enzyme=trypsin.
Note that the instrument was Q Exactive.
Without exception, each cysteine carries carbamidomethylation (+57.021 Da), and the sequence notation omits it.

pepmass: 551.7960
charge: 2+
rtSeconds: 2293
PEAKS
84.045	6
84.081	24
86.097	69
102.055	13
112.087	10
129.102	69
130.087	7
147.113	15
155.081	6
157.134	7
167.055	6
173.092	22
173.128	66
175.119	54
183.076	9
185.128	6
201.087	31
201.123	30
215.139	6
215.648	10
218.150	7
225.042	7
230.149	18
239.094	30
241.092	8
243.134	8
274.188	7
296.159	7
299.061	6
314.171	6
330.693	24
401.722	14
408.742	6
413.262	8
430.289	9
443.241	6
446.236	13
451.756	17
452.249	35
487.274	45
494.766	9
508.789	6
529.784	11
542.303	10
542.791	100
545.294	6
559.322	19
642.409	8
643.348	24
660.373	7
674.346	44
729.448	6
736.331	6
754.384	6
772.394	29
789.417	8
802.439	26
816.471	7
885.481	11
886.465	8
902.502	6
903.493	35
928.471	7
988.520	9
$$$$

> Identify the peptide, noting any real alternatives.
EALETERVR - confident

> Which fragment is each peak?
precursor-H2O++ at 542.791 | imm. L/I at 86.097 | y1+ at 175.119 | y8++ at 487.274 | b2+ at 201.087 | y6-NH3+ at 772.394 | y5++ at 330.693 | y5-NH3+ at 643.348 | a2+ at 173.092 | y7++ at 451.756 | a1+ at 102.055 | y7-NH3+ at 885.481 | y4-NH3+ at 542.303 | imm. R-NH3 at 112.087 | b2-H2O+ at 183.076 | y3+ at 430.289 | int. LE at 243.134 | y6+ at 789.417 | y3-NH3+ at 413.262 | y2+ at 274.188 | b3-H2O+ at 296.159 | b8+ at 928.471 | int. AL-CO at 157.134 | y5+ at 660.373 | y7+ at 902.502 | int. AL at 185.128 | y7-NH3++ at 443.241 | imm. E-H2O at 84.045 | b3+ at 314.171 | int. LE-CO at 215.139
Apparently also in the isolation window: SLTKDLGGNAK (2+), giving y1+ at 147.113 | b2+ at 201.123 | y2+ at 218.150 | y5+ at 446.236 | b5+ at 545.294 | y6+ at 559.322 | y7+ at 674.346 | y8+ at 802.439 | b9+ at 886.465 | y9+ at 903.493